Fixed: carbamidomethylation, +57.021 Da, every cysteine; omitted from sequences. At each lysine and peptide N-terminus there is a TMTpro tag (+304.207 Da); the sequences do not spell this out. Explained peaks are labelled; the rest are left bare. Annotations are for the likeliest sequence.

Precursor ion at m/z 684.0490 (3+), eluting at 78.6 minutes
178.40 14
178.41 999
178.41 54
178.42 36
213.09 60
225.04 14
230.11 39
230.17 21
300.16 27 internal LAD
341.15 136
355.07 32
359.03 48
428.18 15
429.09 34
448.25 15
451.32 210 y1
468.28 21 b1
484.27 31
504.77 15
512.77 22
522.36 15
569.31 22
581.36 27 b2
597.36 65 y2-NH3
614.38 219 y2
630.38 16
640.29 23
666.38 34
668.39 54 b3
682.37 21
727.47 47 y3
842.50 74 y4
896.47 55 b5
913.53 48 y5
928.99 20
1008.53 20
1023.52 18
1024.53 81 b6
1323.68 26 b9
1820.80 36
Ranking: {"YISP(ox)DQLADLYK": "70%", "other": "30%"}
Neutral mass: 2049.125 Da

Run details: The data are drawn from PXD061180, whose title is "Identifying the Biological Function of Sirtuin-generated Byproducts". Source species: Homo sapiens. Sample conditions: strain: HCT116; material: cell lysate; extract: soluble fraction after 48-58 °C heat gradient; multiplexed treatments: water control, O-acetyl-ADP-ribose, ADP-ribose, nicotinamide, NAD, AMP (1 mM each). The proteins had been digested by trypsin. Data were collected with HCD fragmentation on Orbitrap Fusion Lumos.